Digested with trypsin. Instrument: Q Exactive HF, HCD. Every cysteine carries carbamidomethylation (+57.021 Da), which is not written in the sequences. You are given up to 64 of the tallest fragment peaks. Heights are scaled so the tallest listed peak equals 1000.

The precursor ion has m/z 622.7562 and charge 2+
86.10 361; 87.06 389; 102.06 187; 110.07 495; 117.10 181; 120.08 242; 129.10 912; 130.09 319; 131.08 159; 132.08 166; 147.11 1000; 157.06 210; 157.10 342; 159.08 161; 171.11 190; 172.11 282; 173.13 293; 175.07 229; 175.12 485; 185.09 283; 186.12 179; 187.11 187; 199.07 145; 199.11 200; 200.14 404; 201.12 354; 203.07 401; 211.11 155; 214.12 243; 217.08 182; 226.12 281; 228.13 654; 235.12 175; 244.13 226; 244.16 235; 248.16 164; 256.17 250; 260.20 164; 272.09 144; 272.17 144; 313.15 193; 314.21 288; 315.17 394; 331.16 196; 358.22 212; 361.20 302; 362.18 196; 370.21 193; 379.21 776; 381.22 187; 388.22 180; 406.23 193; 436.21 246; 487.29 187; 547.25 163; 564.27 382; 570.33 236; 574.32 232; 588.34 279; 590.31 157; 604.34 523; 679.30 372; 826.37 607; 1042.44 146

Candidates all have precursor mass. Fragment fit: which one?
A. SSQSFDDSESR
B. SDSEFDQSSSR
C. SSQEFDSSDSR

Best fit: B
b and y ions that find a matching peak: 2 for A, 7 for B and 2 for C.

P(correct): 99%
Annotated peaks:
mz,ion
102.06,imm E
120.08,imm F
175.07,a2
175.12,y1
203.07,b2
272.09,b3-H2O
436.21,y4
547.25,y5-NH3
564.27,y5
679.30,y6
826.37,y7
1042.44,y9